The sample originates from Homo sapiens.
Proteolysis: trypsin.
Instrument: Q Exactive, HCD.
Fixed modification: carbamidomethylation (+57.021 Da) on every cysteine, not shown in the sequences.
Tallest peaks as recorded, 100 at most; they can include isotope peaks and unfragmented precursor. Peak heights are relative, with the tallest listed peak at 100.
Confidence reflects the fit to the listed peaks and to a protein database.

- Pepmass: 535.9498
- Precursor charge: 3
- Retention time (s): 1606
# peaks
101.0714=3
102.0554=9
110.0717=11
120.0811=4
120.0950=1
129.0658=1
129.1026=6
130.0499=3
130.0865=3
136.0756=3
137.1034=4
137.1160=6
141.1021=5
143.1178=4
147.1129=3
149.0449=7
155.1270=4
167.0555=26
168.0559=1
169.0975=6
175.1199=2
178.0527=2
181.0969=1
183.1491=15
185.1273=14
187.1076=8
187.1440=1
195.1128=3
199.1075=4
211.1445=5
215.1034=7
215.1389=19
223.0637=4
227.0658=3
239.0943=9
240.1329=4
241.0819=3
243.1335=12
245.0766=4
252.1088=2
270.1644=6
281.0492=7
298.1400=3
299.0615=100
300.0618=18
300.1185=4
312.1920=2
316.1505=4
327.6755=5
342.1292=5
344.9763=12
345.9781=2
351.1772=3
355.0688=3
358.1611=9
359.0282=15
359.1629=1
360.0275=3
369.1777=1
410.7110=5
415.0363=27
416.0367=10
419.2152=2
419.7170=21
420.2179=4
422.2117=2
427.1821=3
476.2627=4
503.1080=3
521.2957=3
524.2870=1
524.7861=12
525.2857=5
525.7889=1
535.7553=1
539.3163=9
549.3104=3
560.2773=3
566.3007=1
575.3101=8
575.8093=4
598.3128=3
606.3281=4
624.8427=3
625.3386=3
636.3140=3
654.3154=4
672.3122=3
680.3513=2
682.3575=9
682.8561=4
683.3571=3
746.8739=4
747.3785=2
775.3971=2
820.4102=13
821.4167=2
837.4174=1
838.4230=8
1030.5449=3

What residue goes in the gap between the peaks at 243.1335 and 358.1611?
A difference of 115.0276 is observed; it matches aspartate (D), residue mass 115.0269.

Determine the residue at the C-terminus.
Arginine, symbol R.

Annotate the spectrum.
  185.1273 y1
  539.3163 y4
  270.1644 y4^2
  327.6755 y5^2
  838.4230 y7
  419.7170 y7^2
  476.2627 y8^2
  524.7861 y9^2
  575.3101 y10^2
  624.8427 y11^2
  682.3575 y12^2
  746.8739 y13^2
  243.1335 b2
  358.1611 b3
  820.4102 y7-H2O
  410.7110 y7-H2O^2
  1030.5449 y9-H2O
  566.3007 y10-H2O^2
  215.1389 a2
  298.1400 int DVT-H2O
  300.1185 int PSD
  312.1920 int TPI
  316.1505 int DVT
  102.0554 imm. E
  359.1629 b3 isotope
  420.2179 y7^2 isotope
  525.2857 y9^2 isotope
  525.7889 y9^2 2nd isotope
  575.8093 y10^2 isotope
  625.3386 y11^2 isotope
  682.8561 y12^2 isotope
  683.3571 y12^2 2nd isotope
  747.3785 y13^2 isotope
  821.4167 y7-H2O isotope

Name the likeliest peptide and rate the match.
IEDVTPIPSDSTR(+10)R(+10) - very strong

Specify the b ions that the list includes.
b2 and b3.